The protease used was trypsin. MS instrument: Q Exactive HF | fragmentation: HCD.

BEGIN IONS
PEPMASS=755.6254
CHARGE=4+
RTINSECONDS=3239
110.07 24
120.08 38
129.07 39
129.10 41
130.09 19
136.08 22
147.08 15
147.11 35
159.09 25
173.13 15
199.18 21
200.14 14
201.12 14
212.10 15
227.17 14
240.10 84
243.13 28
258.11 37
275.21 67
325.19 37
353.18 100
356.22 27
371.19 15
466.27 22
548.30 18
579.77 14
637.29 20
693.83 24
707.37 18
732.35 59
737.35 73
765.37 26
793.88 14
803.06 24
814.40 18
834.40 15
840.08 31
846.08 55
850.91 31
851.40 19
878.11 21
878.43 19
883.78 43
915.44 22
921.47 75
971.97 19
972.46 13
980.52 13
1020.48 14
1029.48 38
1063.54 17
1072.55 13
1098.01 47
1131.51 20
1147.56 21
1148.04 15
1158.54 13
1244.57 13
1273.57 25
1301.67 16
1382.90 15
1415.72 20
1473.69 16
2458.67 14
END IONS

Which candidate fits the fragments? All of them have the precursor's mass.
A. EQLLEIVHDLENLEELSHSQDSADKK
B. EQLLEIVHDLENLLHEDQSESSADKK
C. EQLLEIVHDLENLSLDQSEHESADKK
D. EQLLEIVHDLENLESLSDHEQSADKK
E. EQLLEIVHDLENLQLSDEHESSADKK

(C)
Matched fragment ions of the b and y series: 21 for A, 21 for B, 25 for C, 20 for D and 20 for E.

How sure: firm, 99%
Fragment assignments:
- y1, 147.11
- y2, 275.21
- y5, 548.30
- y7, 814.40
- y10, 1158.54
- y10^2, 579.77
- y11, 1273.57
- y11^2, 637.29
- y12^2, 693.83
- y13, 1473.69
- y13^2, 737.35
- y14^2, 793.88
- y15^2, 850.91
- y17^2, 971.97
- y18^2, 1029.48
- y19^2, 1098.01
- y19^3, 732.35
- y20^2, 1147.56
- y20^3, 765.37
- y21^3, 803.06
- y22^3, 846.08
- y23^3, 883.78
- y24^3, 921.47
- b2, 258.11
- b3, 371.19
- y1-18, 129.10
- y1-17, 130.09
- y18-18^2, 1020.48
- b2-18, 240.10
- b3-18, 353.18
- b4-18, 466.27
- b11-18, 1301.67
- b12-18, 1415.72
- internal-LS-28, 173.13
- internal-LL-28, 199.18
- internal-LS, 201.12
- internal-LL, 227.17
- internal-LE, 243.13
- internal-LLE, 356.22
- immonium H, 110.07